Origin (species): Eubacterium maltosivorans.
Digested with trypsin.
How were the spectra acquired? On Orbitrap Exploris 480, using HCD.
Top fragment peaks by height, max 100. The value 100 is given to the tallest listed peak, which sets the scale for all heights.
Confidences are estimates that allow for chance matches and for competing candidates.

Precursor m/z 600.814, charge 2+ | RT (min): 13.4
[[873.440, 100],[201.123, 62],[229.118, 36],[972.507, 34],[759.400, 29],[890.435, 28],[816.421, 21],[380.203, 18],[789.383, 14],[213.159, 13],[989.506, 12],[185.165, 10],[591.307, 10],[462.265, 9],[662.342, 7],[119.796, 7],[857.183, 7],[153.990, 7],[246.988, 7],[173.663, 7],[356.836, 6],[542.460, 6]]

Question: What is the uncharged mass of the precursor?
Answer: 1199.613 Da, which is the difference m/z − 1.00728 multiplied by 2.

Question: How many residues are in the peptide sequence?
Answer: A total of 12 residues.

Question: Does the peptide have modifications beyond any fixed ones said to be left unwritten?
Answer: No modification to report.

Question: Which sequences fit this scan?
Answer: DIVGGPAESTVR - 99%

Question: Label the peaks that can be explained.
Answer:
internal IV-CO: 185.165
a2: 201.123
internal IV: 213.159
b2: 229.118
y7^2: 380.203
y4: 462.265
y5: 591.307
y6: 662.342
y7: 759.400
y8: 816.421
y9: 873.440
y10: 972.507

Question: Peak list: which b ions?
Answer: b2.

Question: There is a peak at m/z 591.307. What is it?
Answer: m/z 591.307 is identified as y5, representing the last 5 residues (ESTVR), charge 1+.

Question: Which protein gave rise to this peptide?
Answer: Argininosuccinate lyase (argH, A0A4P9C4N4), residues 435 to 446.

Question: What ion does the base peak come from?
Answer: You are looking at y9 at m/z 873.440, which corresponds to the last 9 residues (GGPAESTVR), charge 1+.